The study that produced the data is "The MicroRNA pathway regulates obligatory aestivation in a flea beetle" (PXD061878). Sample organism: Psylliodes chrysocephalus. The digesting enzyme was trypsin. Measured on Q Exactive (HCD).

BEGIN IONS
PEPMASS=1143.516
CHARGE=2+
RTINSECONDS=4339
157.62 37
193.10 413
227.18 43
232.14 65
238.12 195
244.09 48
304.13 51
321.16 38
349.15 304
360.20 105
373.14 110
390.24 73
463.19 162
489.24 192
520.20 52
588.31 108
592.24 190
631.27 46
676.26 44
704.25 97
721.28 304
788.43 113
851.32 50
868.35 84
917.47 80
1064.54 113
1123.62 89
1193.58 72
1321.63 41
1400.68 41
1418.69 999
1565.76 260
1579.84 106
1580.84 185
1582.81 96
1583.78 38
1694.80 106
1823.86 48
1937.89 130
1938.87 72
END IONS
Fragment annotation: 232.14 -> y2, 360.20 -> y3, 489.24 -> y4, 588.31 -> y5, 788.43 -> y7, 917.47 -> y8, 1064.54 -> y9, 1193.58 -> y10, 1321.63 -> y11, 1418.69 -> y12, 1565.76 -> y13, 1694.80 -> y14, 1823.86 -> y15, 1937.89 -> y16, 349.15 -> b2, 463.19 -> b3, 592.24 -> b4, 721.28 -> b5, 868.35 -> b6, 1400.68 -> y12-H2O, 704.25 -> b5-NH3, 851.32 -> b6-NH3, 193.10 -> a1, 321.16 -> a2, 244.09 -> internal NE, 373.14 -> internal NEE, 520.20 -> internal NEEF, 631.27 -> internal PQEFE
Best hit: (cam)-YQNEEFPQEFESLVEQGR
Estimated confidence: fair
Neutral mass: 2285.017 Da